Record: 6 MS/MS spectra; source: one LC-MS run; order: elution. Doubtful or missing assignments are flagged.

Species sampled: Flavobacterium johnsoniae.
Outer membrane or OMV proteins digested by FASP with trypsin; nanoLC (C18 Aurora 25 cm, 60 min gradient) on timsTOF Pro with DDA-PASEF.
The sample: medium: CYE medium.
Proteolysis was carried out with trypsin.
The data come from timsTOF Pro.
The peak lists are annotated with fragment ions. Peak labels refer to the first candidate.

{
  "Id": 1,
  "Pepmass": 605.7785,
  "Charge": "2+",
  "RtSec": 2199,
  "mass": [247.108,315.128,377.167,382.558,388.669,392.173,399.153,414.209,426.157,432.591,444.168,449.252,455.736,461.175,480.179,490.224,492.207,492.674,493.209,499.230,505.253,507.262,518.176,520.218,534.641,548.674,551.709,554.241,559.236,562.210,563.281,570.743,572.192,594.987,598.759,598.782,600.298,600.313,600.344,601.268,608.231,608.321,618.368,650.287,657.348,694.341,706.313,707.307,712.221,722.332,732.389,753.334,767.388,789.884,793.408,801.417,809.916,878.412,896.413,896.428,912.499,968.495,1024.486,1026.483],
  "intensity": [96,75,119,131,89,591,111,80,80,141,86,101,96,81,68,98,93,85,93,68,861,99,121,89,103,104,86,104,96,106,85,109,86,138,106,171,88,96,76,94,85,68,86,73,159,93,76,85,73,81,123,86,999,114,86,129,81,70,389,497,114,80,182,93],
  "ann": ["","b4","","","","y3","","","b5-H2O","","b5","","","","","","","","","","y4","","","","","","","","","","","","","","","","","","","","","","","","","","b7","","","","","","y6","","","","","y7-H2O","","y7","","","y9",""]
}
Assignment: DAGAEYVIGC(cam)R
Reliability: near certain, 99%
Modifications: carbamidomethylation on C10
Formula: C50H79N15O18S
Residues whose order the peaks leave open: D1-A2, G3-A4, Y6-V7, G9-R11

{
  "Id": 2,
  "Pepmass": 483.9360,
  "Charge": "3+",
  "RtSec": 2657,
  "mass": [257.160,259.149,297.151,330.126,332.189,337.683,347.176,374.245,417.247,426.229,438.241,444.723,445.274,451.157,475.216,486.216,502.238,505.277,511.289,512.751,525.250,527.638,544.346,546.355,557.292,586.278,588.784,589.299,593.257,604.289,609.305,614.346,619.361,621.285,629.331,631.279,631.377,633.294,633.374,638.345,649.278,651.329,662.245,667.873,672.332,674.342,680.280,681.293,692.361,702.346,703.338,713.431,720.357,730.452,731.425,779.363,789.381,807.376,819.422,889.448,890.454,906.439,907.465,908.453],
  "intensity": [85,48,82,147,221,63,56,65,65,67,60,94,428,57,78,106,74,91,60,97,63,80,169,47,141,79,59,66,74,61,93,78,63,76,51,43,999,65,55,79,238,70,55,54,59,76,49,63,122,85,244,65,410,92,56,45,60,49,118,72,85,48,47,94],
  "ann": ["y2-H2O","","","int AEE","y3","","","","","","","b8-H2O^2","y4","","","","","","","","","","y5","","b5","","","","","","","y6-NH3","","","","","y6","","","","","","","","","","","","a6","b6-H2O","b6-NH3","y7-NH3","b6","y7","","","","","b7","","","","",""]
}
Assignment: VKAEEYVSVLGQK
Reliability: near certain, 99%
Modifications: none
Formula: C65H108N16O21
Residues whose order the peaks leave open: V1-E5, G11-K13

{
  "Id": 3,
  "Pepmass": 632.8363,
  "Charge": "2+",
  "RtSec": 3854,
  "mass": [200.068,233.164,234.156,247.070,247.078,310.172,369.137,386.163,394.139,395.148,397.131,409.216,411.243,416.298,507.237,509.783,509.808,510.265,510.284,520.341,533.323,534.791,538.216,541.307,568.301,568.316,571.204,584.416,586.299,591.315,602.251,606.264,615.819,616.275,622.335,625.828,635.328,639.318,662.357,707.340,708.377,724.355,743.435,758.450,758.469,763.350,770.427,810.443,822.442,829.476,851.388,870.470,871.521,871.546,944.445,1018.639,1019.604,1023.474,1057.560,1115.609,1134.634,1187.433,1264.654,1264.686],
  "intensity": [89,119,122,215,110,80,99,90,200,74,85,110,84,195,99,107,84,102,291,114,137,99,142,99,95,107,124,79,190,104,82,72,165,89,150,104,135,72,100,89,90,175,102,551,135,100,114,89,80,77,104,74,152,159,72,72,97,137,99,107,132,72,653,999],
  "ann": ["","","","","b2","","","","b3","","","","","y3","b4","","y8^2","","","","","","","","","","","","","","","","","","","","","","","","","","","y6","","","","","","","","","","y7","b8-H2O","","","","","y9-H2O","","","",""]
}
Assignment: MDFINIDLRK
Reliability: very likely, 90%
Modifications: none
Formula: C56H93N15O16S
Residues whose order the peaks leave open: M1-D2, N5-D7, L8-K10

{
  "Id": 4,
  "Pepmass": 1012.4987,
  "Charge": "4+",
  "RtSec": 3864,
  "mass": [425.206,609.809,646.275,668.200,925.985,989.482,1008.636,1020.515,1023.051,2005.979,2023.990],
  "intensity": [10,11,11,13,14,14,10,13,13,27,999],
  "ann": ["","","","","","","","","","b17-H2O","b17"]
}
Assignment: FPDWPILYLNYSIADKSLLTAGLEFC(cam)LDC(cam)QNKNK
Reliability: toss-up, 60%

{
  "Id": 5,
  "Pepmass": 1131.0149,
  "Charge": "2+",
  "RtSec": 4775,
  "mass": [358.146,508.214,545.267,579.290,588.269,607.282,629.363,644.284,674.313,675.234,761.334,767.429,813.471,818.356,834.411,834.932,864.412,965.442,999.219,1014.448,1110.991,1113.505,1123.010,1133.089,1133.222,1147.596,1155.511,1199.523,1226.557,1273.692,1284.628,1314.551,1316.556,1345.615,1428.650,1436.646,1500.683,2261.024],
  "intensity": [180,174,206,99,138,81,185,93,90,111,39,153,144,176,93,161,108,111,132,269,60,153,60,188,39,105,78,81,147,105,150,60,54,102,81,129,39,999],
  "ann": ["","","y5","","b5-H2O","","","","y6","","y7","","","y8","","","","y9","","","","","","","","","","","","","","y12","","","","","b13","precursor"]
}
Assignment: TFEEVLDIYDAFGSESAPDR
Reliability: very likely, 90%
Modifications: none
Formula: C100H145N23O37
Residues whose order the peaks leave open: T1-I8, Y9-A11, S16-R20

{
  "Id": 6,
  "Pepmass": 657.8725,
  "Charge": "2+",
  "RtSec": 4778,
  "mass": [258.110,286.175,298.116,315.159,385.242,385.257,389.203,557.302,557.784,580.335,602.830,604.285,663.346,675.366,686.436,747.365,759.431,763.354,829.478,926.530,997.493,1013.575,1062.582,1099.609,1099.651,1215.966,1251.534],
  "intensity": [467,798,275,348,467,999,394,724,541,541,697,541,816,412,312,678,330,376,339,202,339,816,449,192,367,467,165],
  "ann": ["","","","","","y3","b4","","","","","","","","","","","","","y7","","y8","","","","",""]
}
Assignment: TSISLEWLLPR
Reliability: very likely, 90%
Modifications: none
Formula: C61H99N15O17
Residues whose order the peaks leave open: T1-I3, L5-L8, L9-R11